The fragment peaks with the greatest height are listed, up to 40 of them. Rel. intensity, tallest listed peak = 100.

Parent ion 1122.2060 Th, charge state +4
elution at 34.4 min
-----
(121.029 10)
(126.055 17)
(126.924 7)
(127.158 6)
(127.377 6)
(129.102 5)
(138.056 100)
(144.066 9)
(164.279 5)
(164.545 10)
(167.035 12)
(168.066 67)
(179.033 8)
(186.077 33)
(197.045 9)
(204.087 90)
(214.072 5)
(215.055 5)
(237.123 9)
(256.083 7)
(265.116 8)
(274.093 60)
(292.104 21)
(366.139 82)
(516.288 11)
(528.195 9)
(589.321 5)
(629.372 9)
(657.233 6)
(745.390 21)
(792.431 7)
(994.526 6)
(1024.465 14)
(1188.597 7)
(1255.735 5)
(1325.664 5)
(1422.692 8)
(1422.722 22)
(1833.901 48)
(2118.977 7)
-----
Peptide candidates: none found

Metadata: The study covers Homo sapiens and Trypanosoma cruzi cruzi. Proteins were cut into peptides with trypsin. The experiment used TripleTOF 6600 as its mass spectrometer.